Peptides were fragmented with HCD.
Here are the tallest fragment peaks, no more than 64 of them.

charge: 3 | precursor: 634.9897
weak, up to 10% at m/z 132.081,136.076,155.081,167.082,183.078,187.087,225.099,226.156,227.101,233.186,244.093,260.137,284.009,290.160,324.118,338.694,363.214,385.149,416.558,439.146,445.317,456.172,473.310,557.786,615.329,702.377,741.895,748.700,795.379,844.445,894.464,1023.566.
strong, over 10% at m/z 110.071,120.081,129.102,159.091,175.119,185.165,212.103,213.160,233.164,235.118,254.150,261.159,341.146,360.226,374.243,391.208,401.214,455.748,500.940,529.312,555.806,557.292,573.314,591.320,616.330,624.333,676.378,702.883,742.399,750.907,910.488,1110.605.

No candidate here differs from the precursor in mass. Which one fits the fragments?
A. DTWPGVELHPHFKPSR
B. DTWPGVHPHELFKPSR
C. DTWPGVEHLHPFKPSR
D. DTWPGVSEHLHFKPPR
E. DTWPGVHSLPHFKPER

Candidate E: DTWPGVHSLPHFKPER. Compare the matched b and y ions: 5 for A, 7 for B, 5 for C, 5 for D and 14 for E.

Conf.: 99%
Labelled peaks: 110.071 is imm H | 120.081 is imm F | 155.081 is PG internal | 159.091 is imm W | 175.119 is y1 | 225.099 is HS internal | 226.156 is KP internal | 227.101 is PE internal | 235.118 is PH internal | 254.150 is PGV internal | 338.694 is y5++ | 385.149 is b3-H2O | 391.208 is PGVH internal | 401.214 is y3 | 455.748 is y7++ | 500.940 is y13+++ | 529.312 is y4 | 555.806 is y9++ | 591.320 is PGVHSL internal | 615.329 is y10-H2O++ | 624.333 is y10++ | 676.378 is y5 | 702.377 is y12++ | 741.895 is y13-H2O++ | 742.399 is y13-NH3++ | 750.907 is y13++ | 894.464 is y15++ | 910.488 is y7 | 1023.566 is y8 | 1110.605 is y9